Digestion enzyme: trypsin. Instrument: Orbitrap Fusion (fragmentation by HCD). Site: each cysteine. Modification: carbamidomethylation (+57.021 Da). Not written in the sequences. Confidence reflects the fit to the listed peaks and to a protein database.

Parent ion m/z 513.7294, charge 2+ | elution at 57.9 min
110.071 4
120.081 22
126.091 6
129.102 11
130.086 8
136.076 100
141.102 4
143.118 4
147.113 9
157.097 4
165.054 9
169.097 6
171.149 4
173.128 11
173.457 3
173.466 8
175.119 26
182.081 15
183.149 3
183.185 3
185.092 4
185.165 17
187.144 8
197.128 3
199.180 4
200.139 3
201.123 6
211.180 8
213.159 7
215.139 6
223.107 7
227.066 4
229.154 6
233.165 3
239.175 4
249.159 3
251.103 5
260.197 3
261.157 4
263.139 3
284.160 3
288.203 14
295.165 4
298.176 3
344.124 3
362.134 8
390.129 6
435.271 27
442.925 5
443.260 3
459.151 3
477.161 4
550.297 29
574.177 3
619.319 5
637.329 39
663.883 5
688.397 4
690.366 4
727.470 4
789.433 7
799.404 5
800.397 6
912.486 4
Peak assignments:
175.119 → y1
288.203 → y2
435.271 → y3
550.297 → y4
637.329 → y5
800.397 → y6
227.066 → b2
390.129 → b3
477.161 → b4
619.319 → y5-H2O
459.151 → b4-H2O
574.177 → b5-H2O
362.134 → a3
223.107 → int. YS-CO
251.103 → int. YS
120.081 → immonium F
136.076 → immonium Y
Sequence: (-17.03)-QDYSDFLR
Match confidence: very high
Other contenders: n/a
Intensity explained: 55%
Backbone bonds with an ion: 6 of 7
Order taken from the database: Q1-D2